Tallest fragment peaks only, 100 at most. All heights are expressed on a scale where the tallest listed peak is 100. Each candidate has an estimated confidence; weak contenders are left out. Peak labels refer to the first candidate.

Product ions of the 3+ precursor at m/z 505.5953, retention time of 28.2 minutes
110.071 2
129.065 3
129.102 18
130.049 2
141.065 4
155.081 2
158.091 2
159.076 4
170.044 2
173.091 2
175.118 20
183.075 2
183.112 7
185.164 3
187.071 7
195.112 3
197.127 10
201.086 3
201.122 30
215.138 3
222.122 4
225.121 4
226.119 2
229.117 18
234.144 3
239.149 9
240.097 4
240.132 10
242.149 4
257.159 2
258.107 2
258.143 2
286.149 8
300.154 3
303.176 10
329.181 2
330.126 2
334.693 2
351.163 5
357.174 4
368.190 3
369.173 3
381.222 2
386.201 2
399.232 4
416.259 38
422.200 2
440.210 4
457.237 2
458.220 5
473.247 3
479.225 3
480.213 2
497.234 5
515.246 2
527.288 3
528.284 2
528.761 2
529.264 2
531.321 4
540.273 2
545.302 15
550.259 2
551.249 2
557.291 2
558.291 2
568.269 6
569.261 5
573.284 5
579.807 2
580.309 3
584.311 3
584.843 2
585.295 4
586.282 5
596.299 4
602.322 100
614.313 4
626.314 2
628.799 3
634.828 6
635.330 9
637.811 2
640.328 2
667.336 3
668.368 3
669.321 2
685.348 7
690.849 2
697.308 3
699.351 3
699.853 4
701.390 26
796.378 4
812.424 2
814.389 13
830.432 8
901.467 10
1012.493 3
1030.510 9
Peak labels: 175.118 (y1), 303.176 (y2), 416.259 (y3), 545.302 (y4), 602.322 (y5), 701.390 (y6), 830.432 (y7), 901.467 (y8), 1030.510 (y9), 579.807 (y10++), 229.117 (b2), 357.174 (b3), 614.313 (b5), 685.348 (b6), 814.389 (b7), 457.237 (b8++), 550.259 (b10++), 158.091 (y1-NH3), 286.149 (y2-NH3), 399.232 (y3-NH3), 527.288 (y4-H2O), 584.311 (y5-H2O), 585.295 (y5-NH3), 812.424 (y7-H2O), 1012.493 (y9-H2O), 634.828 (y11-H2O++), 699.351 (y12-H2O++), 596.299 (b5-H2O), 667.336 (b6-H2O), 796.378 (b7-H2O), 201.122 (a2), 329.181 (a3), 159.076 (internal GE-CO), 173.091 (internal EA-CO), 183.075 (internal EA-H2O), 187.071 (internal GE), 201.086 (internal EA), 240.097 (internal EQ-H2O), 240.132 (internal KE-H2O), 242.149 (internal LQ), 257.159 (internal QK), 258.107 (internal EQ), 258.143 (internal KE), 300.154 (internal AEV), 330.126 (internal EAE), 368.190 (internal EQK-H2O), 386.201 (internal EQK), 458.220 (internal KEAE), 515.246 (internal EQKE), 580.309 (y10++ M+1), 635.330 (y11-H2O++ M+1), 699.853 (y12-H2O++ M+1)
Proposed peptides:
  VEQKEAEVGELQR - 0.99
Modified residues: none | Molecular formula: C63H107N19O24 | Cleavages seen: 11 of 12 | Source protein: Tuftelin (TUFT1, Q9NNX1) | Residues: 222-234 | Taxon: Homo sapiens | Neutral mass: 1513.764 Da

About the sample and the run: Organism(s): Homo sapiens. For digestion, trypsin was used. Fragmentation technique: HCD.